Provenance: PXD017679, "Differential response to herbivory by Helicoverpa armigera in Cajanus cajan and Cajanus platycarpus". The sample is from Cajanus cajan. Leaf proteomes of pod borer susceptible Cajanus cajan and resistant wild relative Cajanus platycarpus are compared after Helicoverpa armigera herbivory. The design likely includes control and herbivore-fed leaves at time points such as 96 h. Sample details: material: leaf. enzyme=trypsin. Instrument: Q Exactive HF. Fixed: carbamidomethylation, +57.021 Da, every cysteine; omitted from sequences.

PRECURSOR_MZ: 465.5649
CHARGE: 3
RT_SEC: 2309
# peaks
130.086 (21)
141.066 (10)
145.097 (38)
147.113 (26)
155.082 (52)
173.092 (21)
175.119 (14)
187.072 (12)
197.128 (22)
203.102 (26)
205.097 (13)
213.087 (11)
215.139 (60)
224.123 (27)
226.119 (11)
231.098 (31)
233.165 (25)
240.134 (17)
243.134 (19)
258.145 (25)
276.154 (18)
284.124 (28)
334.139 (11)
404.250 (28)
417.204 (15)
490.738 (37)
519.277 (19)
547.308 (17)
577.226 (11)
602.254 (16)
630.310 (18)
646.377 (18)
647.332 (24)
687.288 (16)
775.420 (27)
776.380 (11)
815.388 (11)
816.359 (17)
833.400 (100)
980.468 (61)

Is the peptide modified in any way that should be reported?
No, none.

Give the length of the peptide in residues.
Residues: 12.

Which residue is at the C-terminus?
Lysine, i.e. K.

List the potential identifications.
ATELFGEQDKEK, probability 99%

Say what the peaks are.
130.086 [y_1-NH3], 145.097 [a_2], 147.113 [y_1], 155.082 [b_2-H2O], 173.092 [b_2], 187.072 [int. GE], 203.102 [int. TE-CO], 205.097 [int. FG], 213.087 [int. TE-H2O], 215.139 [int. EL-CO], 231.098 [int. TE], 243.134 [int. EL], 258.145 [y_2-H2O], 276.154 [y_2], 284.124 [b_3-H2O], 334.139 [int. FGE], 404.250 [y_3], 417.204 [y_7++], 490.738 [y_8++], 519.277 [y_4], 630.310 [y_5-NH3], 647.332 [y_5], 776.380 [y_6], 815.388 [y_7-H2O], 833.400 [y_7], 980.468 [y_8]

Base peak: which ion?
For m/z 833.400, the assignment is y_7: the last 7 residues (GEQDKEK), charge 1+.

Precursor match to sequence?
theoretical_mz=465.5648; error=+0.2 ppm.